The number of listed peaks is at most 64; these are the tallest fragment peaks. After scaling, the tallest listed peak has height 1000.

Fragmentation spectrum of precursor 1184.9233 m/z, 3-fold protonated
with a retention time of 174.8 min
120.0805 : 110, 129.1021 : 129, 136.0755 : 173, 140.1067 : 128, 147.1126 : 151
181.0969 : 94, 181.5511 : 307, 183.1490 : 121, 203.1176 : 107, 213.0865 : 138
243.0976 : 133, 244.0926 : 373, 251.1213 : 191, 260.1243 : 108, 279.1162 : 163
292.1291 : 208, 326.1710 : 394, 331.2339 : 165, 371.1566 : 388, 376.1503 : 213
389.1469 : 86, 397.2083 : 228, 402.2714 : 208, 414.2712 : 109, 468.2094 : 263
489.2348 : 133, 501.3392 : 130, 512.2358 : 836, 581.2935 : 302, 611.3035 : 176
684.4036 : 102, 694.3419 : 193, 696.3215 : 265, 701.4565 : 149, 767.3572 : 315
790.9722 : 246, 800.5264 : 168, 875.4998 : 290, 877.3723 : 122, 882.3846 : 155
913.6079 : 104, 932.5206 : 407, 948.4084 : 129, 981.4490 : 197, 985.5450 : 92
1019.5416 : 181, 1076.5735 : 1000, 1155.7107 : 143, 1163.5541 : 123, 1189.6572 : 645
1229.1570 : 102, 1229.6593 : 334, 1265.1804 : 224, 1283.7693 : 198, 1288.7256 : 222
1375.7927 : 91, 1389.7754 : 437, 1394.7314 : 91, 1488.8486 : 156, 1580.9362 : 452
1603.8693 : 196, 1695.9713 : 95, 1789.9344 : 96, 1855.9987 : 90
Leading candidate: FMNSGQTC[Carbamidomethyl]VAPDYILC[Carbamidomethyl]DPSIQNQIVEKLK[Propionyl]K
Confidence: outside chance
Precursor neutral mass: 3551.748 Da
Identified fragments: 1580.9362: y13; 790.9722: y13²⁺; 1283.7693: y10; 251.1213: a2; 136.0755: Y immonium; 800.5264: y6; 331.2339: y2; 279.1162: b2; 147.1126: y1; 701.4565: y5; 1155.7107: y9; 129.1021: y1-H2O; 120.0805: F immonium; 913.6079: y7; 1229.1570: y20²⁺; 1695.9713: y14; 1855.9987: y15

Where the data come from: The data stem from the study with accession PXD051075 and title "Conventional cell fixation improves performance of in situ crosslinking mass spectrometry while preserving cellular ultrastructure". Species in the dataset: Escherichia coli and Homo sapiens. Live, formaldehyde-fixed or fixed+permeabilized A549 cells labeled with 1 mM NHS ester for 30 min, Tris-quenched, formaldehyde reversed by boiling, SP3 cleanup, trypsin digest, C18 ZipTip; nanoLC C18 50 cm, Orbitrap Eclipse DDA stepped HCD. Sample conditions: strain: A549; material: cells; treatment: no fixation; dose: 1 mM labeling reagent; time: 30 min labeling; medium: Ham's F-12K with 10% FBS. The proteins underwent trypsin digestion. Fragmentation was carried out by HCD, with Orbitrap Eclipse as the instrument.